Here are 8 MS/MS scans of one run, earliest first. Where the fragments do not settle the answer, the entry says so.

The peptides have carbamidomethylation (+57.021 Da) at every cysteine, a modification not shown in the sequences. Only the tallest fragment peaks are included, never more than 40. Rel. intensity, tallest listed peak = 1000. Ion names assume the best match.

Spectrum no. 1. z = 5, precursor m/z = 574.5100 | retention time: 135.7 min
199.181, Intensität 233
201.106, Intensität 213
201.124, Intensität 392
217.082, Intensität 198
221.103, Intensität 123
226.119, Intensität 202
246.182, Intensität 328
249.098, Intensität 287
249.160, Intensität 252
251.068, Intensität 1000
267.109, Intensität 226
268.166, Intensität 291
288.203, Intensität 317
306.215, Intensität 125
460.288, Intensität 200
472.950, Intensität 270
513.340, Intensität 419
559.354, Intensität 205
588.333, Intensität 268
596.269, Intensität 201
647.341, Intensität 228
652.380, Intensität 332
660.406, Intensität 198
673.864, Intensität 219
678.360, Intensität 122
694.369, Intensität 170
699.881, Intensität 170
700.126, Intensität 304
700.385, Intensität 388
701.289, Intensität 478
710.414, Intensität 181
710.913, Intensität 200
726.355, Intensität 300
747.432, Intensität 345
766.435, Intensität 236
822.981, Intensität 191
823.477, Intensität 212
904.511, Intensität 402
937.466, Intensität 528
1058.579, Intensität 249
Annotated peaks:
ion	m/z
y2	246.182
y5	513.340
y6	660.406
y10++	588.333
y11++	652.380
y12+++	472.950
y13++	766.435
y14++	822.981
y15++	904.511
b12++	726.355
int(PGL)	268.166
y14++ 13C	823.477
Peptide candidates: {"ASEEHLKQHYIDLKDRPFFPGLVK at M+1": "fairly confident"}
Calculated monoisotopic mass: 2866.5130 Da | Precursor neutral mass: 2867.514 Da (M+1 peak)

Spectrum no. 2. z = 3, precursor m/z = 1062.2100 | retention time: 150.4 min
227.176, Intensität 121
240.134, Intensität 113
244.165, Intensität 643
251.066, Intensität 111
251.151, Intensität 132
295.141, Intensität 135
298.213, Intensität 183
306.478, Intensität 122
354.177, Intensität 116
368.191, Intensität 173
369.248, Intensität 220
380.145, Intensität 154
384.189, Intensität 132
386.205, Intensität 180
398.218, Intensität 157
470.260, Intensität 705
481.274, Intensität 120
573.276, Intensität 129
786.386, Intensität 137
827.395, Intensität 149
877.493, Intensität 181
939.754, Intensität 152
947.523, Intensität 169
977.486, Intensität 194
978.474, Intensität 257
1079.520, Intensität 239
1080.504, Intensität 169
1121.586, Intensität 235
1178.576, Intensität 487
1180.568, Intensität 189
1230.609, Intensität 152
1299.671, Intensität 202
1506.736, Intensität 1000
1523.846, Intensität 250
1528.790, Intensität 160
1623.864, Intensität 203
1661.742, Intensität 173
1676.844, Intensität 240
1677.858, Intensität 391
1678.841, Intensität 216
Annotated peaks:
ion	m/z
y2	244.165
y4	470.260
y8	978.474
y9	1079.520
y10	1178.576
y13	1506.736
y15	1676.844
b6-H2O++	354.177
b22-H2O++	1299.671
int(TYD)	380.145
int(GINT)	386.205
y15 13C	1677.858
Peptide candidates: {"[Acetyl]-NKPDIDAWELRKGINTLVTYDMVPEPK": "fairly confident"}
Calculated monoisotopic mass: 3183.6274 Da | Precursor neutral mass: 3183.608 Da

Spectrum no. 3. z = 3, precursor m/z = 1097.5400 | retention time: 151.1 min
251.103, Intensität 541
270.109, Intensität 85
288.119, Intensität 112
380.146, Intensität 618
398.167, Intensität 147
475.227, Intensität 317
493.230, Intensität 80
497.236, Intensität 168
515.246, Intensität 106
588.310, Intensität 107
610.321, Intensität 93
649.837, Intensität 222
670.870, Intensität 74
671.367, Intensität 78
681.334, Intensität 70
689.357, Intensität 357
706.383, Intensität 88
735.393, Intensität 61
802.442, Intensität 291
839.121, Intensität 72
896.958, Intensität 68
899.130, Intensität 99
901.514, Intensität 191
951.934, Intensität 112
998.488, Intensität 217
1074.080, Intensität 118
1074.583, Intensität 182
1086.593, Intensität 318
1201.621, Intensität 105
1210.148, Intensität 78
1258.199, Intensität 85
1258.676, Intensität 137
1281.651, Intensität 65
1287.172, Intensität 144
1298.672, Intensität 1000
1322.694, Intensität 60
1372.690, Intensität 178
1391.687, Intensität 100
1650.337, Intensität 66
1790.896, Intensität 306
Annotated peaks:
ion	m/z
y4	475.227
y5	588.310
y6	689.357
y7	802.442
y8	901.514
y10	1086.593
y11	1201.621
y12	1298.672
y12++	649.837
y13++	706.383
y16	1790.896
y12-NH3	1281.651
int(SY)	251.103
int(PDG)	270.109
int(SYE)	380.146
int(PDGQ)	398.167
int(SYEL)	493.230
int(PDGQV)	497.236
int(PDGQVI)	610.321
Peptide candidates: {"QEMVRAAASSSPERSYELPDGQVITIGNER": "fairly confident"}
Calculated monoisotopic mass: 3289.5997 Da | Precursor neutral mass: 3289.598 Da

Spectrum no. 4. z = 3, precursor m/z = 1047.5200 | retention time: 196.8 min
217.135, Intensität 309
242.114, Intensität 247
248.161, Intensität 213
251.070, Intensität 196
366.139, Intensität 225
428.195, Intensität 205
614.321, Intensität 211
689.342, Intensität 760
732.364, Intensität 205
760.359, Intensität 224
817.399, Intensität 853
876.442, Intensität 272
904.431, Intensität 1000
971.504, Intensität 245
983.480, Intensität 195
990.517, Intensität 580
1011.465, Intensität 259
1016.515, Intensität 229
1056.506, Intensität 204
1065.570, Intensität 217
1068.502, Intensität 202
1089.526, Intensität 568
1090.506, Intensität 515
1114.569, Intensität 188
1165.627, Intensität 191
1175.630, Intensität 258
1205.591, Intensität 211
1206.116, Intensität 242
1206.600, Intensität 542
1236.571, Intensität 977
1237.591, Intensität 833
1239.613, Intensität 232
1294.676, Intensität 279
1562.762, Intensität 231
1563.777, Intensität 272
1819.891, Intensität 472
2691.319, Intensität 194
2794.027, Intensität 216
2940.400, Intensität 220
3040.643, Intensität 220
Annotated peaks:
ion	m/z
y6	689.342
y7	760.359
y8	817.399
y9	904.431
y11	1089.526
y12	1236.571
y19++	1056.506
y22++	1205.591
int(SGP)	242.114
Peptide candidates: {"SVRSGPFGQIFRPDNFVFGQSGAGNNWAK": "fairly confident"}
Calculated monoisotopic mass: 3139.5376 Da | Precursor neutral mass: 3139.538 Da

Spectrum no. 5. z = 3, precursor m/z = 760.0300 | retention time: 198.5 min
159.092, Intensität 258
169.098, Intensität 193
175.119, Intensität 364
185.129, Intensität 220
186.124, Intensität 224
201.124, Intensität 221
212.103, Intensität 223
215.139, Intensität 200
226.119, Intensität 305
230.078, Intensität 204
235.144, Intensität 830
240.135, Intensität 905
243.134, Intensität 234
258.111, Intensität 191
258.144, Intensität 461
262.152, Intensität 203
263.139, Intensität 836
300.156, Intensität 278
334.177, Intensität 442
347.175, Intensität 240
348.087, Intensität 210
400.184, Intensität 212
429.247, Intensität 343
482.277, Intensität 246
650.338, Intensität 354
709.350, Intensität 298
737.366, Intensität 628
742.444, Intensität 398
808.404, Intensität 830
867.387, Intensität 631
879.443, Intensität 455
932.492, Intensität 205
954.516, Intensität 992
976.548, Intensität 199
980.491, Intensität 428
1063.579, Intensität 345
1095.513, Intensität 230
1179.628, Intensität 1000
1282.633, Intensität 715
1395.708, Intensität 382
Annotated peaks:
ion	m/z
y6	650.338
y7	737.366
y8	808.404
y9	879.443
y10	980.491
b2	263.139
b3	334.177
b6	709.350
y2-H2O	258.144
b4-H2O	429.247
a2	235.144
int(ALD)	300.156
Peptide candidates: {"YVALDFEQEMATAASSSSLEK at M+1": "fairly confident"}
Calculated monoisotopic mass: 2276.0518 Da | Precursor neutral mass: 2277.068 Da (M+1 peak)

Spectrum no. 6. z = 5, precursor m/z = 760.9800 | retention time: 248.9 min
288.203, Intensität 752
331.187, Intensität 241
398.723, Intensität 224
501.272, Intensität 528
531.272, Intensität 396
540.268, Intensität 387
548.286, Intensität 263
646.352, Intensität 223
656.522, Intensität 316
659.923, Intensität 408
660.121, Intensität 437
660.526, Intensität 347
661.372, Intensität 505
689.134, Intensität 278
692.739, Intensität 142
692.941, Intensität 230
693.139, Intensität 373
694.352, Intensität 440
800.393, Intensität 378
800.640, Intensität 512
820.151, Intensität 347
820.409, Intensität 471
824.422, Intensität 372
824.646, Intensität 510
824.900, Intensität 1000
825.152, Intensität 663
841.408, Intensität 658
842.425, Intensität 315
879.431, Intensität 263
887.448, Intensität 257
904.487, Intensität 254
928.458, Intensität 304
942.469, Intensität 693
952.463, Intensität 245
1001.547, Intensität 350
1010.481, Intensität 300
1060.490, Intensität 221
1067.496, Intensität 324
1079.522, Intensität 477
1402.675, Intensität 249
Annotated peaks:
ion	m/z
y2	288.203
y5	694.352
y6	841.408
y7	942.469
y8	1079.522
y8++	540.268
y10	1402.675
y14++	952.463
y16++	1067.496
Peptide candidates: {"TLKYPIEHGIITNWDDMEKIWHHTFYNELR at M+1": "leaning", "TLKYPIEHGIITN[Deamidated]WDDMEKIWHHTFYNELR": "doubtful"}
Precursor neutral mass: 3799.864 Da (M+1 peak)

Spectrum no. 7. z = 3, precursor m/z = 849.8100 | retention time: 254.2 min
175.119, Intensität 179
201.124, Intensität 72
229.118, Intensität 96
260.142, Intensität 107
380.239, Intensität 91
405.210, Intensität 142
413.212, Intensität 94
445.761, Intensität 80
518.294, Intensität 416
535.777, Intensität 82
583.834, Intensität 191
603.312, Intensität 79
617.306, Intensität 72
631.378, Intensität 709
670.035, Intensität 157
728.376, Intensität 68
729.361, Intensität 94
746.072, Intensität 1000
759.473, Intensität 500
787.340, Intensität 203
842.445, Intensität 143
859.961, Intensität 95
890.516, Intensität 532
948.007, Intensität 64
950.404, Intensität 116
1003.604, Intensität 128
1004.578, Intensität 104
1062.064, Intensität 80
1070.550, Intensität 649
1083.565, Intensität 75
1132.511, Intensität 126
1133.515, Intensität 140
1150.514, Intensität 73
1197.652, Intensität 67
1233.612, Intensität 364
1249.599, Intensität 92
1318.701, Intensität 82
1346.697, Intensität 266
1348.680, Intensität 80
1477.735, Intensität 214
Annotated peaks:
ion	m/z
y1	175.119
y3	405.210
y4	518.294
y5	631.378
y6	759.473
y6++	380.239
y7	890.516
y7++	445.761
y8	1003.604
y9++	583.834
y16++	948.007
y18++	1062.064
y19+++	746.072
Peptide candidates: {"[Acetyl]-LRLDLAGRDLTDYLMKILTER": "fairly confident"}
Calculated monoisotopic mass: 2546.3890 Da | Precursor neutral mass: 2546.408 Da

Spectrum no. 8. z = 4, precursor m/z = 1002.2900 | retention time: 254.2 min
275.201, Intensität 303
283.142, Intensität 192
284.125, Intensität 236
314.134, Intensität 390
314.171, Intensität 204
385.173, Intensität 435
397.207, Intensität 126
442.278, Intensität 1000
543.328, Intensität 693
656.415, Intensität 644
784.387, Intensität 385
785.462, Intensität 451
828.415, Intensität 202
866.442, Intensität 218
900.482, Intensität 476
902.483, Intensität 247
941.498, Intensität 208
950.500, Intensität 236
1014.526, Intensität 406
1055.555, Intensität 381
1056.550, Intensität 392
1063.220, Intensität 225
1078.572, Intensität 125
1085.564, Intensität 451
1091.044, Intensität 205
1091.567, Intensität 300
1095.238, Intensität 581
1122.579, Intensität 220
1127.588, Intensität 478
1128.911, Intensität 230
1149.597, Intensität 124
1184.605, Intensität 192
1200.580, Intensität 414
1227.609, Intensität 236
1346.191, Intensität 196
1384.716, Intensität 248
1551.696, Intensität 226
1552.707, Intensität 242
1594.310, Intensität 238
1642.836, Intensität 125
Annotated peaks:
ion	m/z
y4	442.278
y5	543.328
y6	656.415
y7	785.462
y8	900.482
y9	1014.526
y10	1085.564
y11	1200.580
y13	1384.716
y19++	1056.550
y24++	1346.191
y30+++	1095.238
y31+++	1127.588
int(AIE)	314.171
int(PLDA)	397.207
Peptide candidates: {"LAKAIEPPPLDAVIEAEHTLRELDALDANDELTPLGR": "fairly confident"}
Calculated monoisotopic mass: 4005.1059 Da | Precursor neutral mass: 4005.131 Da

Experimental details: Sample origin: Homo sapiens. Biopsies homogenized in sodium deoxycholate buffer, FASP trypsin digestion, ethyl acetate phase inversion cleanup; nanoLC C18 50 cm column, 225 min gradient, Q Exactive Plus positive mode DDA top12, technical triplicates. Sample details: material: colon mucosa biopsy (sigmoid); clinical group: ulcerative colitis (non-inflamed tissue); method: nanoLC C18, Q Exactive Plus, positive DDA, label-free. How were the ions fragmented? By HCD.